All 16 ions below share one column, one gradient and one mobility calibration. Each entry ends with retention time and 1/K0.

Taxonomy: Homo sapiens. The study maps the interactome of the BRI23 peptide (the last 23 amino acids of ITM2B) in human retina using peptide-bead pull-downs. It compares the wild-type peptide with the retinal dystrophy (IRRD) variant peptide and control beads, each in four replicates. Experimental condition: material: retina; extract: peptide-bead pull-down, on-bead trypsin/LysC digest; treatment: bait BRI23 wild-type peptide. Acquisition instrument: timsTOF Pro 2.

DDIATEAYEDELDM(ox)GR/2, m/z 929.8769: 32.5 min, 1/K0 1.142
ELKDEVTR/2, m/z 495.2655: 7.6 min, 1/K0 0.825
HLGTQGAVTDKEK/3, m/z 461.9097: 5.6 min, 1/K0 0.792
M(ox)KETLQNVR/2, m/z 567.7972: 7.6 min, 1/K0 0.890
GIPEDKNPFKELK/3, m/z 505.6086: 20.9 min, 1/K0 0.800
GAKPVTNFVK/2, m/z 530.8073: 11.8 min, 1/K0 0.880
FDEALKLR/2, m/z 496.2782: 18.4 min, 1/K0 0.861
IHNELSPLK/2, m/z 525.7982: 13.3 min, 1/K0 0.866
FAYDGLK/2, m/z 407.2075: 18.9 min, 1/K0 0.757
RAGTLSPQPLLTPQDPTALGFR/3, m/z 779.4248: 34.4 min, 1/K0 0.936
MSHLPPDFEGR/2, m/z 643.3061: 18.3 min, 1/K0 0.919
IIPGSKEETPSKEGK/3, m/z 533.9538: 6.9 min, 1/K0 0.826
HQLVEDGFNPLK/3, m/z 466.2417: 24.8 min, 1/K0 0.799
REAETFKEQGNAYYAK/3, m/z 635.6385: 11.0 min, 1/K0 0.920
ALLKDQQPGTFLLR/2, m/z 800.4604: 30.4 min, 1/K0 1.103
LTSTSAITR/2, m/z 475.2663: 9.8 min, 1/K0 0.813